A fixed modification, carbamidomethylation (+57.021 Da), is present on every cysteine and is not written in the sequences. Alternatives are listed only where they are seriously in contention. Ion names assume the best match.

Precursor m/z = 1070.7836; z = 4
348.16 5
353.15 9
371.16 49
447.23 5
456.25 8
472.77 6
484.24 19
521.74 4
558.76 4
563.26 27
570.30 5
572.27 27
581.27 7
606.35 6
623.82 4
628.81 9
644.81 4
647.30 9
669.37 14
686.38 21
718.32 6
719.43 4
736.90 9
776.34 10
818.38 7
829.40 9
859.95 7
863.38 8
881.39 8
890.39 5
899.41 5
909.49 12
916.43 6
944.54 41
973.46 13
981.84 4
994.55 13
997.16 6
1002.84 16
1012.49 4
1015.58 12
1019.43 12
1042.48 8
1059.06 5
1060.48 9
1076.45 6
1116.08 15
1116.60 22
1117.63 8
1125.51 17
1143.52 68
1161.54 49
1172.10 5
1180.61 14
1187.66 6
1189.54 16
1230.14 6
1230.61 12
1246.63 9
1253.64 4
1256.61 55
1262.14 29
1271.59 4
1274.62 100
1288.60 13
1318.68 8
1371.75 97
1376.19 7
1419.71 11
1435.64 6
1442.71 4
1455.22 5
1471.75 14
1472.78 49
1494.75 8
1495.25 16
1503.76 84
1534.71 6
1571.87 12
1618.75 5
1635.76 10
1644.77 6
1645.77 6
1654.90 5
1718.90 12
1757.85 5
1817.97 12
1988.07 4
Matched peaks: 606.35 y5; 719.43 y6; 944.54 y8; 472.77 y8++; 1015.58 y9; 1187.66 y11; 1371.75 y13; 686.38 y13++; 1472.78 y14; 736.90 y14++; 1571.87 y15; 1718.90 y16; 859.95 y16++; 1817.97 y17; 909.49 y17++; 1988.07 y19; 994.55 y19++; 1059.06 y20++; 1116.08 y21++; 1180.61 y22++; 1262.14 y23++; 1318.68 y24++; 1376.19 y25++; 1419.71 y26++; 1455.22 y27++; 1503.76 y28++; 1002.84 y28+++; 570.30 b5; 669.37 b6; 829.40 b7; 916.43 b8; 973.46 b9; 1060.48 b10; 1161.54 b11; 581.27 b11++; 1274.62 b12; 1442.71 b14; 1644.77 b16; 1757.85 b17; 1654.90 y16-CH4SO; 1172.10 y22-NH3++; 1230.14 y23-CH4SO++; 1471.75 y28-CH4SO++; 1494.75 y28-H2O++; 1495.25 y28-NH3++; 1042.48 b10-H2O; 521.74 b10-H2O++; 1143.52 b11-H2O; 572.27 b11-H2O++; 1256.61 b12-H2O; 628.81 b12-H2O++; 1246.63 a12; 348.16 internal M(ox)VT; 371.16 internal PASD; 447.23 internal VM(ox)VT; 484.24 internal PASDI; 647.30 internal PASDIY; 1645.77 b16 isotope
Peptide matches:
1. YVIGHVCSGSTIPASDIYENEGIVM(ox)VTPSATAPQLTETKK, 50%
2. YVIGHVCSGSTLPASDIYENEGIVM(ox)VTPSATAPQLTETKK, 50%
Measured neutral mass: 4279.105 Da

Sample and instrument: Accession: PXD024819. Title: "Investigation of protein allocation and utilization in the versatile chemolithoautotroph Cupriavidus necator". The sample under study is from Cupriavidus necator H16. Recorded for this sample: strain: H16 (DSM 428); genome: GCA_000009285.2; material: whole cells; setting: chemostat steady state; medium: minimal medium, ammonium limitation (fructose carbon source); dilution rate: 0.20 per hour. Enzymatic digestion was performed using trypsin. Peptides were fragmented with HCD and the spectra were recorded on Q Exactive HF.